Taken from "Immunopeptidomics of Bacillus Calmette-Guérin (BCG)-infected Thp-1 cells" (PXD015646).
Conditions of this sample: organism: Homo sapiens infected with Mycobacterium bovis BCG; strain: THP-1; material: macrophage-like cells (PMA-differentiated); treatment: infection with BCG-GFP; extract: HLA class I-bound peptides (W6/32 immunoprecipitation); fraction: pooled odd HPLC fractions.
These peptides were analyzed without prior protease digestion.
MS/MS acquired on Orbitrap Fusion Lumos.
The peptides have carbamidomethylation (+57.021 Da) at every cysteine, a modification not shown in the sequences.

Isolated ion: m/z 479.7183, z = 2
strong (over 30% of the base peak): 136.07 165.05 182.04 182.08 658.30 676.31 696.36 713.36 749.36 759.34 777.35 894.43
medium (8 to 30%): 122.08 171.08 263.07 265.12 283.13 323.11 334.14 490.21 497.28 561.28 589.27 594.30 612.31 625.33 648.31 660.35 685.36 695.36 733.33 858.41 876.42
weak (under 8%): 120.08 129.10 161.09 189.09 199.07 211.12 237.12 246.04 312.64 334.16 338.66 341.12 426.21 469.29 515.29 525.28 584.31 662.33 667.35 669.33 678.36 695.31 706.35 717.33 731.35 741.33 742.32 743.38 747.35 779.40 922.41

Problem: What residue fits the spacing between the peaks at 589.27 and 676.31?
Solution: gap=87.04; residue=serine (S); residue mass=87.03

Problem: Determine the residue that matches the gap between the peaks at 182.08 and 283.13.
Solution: The residue mass of threonine (T) is 101.05, which matches the gap of 101.05.

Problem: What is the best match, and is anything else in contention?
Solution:
#1 DM(+15.99)ARVSTY - very strong

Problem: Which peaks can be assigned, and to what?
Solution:
y6	696.36
y1	182.08
b7	777.35
b6	676.31
Imm-Y	136.07
b6-H2O	658.30
a7	749.36
b7-H2O	759.34
b7-CH4SO	713.36
y2	283.13
b6-CH4SO	612.31
b5	589.27
b4	490.21
a5	561.28
y5	625.33
b2	263.07
internal ST-H2O	171.08
a6	648.31
y2-H2O	265.12
b4-CH4SO	426.21
internal ST	189.09
b2-CH4SO	199.07
y7-CH4SO	779.40
b5-CH4SO	525.28
b6++	338.66
internal ST-CO	161.09

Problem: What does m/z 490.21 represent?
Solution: It is b4 at m/z 490.21: the first 4 residues (DMAR), charge 1+.